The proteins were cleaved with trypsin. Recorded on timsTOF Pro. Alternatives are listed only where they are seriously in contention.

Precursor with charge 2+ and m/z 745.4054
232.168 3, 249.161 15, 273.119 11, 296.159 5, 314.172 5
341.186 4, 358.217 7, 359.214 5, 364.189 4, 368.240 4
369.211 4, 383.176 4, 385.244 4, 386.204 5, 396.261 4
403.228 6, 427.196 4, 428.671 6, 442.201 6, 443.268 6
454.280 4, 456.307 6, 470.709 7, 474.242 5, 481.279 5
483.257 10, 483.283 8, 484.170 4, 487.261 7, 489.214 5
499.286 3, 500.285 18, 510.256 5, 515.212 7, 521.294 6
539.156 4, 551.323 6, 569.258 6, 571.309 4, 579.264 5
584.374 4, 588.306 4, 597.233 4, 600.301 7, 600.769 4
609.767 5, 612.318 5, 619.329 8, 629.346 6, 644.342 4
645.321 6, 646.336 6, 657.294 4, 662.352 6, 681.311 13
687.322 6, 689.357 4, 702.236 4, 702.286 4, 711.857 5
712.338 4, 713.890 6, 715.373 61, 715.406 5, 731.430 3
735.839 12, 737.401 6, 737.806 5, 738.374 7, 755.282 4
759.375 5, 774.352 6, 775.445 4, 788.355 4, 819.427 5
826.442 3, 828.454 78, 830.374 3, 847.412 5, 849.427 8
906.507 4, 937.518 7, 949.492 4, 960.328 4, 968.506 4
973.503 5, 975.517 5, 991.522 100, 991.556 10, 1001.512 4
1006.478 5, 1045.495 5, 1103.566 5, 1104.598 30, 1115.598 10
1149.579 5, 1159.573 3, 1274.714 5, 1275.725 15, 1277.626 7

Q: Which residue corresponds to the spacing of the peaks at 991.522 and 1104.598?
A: Gap of 113.076 observed, consistent with residue mass 113.084 for leucine or isoleucine (L/I).

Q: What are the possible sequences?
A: NTGILYISQPLDR
Estimated confidence: high

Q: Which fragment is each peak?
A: 991.522 y8 | 828.454 y7 | 715.373 y6 | 1104.598 y9 | 500.285 y4 | 273.119 b3 | 483.257 y4-NH3 | 487.261 y8-H2O(2+) | 629.346 y11-NH3(2+) | 645.321 b6-NH3 | 403.228 y3 | 662.352 b6 | 386.204 b4 | 481.279 b5-H2O | 1274.714 y11 | 973.503 b9-NH3 | 644.342 b6-H2O | 775.445 b7 | 385.244 internal-TGIL | 364.189 internal-YIS | 499.286 b5

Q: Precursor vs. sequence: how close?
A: +1.7 ppm, based on a calculated m/z of 745.4041.

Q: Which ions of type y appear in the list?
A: y3, y4, y6, y7, y8, y9 and y11.